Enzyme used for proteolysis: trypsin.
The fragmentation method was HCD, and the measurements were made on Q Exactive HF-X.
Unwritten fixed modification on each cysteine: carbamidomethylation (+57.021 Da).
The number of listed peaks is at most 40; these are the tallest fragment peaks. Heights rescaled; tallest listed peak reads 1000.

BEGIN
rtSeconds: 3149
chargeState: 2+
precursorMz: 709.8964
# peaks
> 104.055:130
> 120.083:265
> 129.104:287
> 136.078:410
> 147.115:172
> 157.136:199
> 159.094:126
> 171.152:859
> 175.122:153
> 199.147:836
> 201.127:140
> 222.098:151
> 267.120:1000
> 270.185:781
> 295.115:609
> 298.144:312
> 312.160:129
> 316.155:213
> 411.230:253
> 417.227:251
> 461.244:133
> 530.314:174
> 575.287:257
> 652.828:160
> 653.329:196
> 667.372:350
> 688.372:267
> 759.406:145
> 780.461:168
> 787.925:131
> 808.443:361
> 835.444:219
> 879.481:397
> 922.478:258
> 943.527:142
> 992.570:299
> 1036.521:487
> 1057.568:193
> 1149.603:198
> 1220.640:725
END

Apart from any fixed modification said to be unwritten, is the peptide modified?
No modifications to list.

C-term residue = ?
Lysine (K)

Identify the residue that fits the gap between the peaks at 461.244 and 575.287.
Observed difference: 114.043. Matching residue: asparagine (N). Residue mass: 114.043.

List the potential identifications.
VVALNSFLNANEK (high, 99%)

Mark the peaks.
- a2, 171.152
- b2, 199.147
- b3, 270.185
- y11, 1220.640
- y9, 1036.521
- y1-H2O, 129.104
- y6, 688.372
- F immonium, 120.083
- y8, 922.478
- y5, 575.287
- y7, 835.444
- y10, 1149.603
- y1, 147.115
- y4, 461.244

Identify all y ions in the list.
y1, y4, y5, y6, y7, y8, y9, y10 and y11.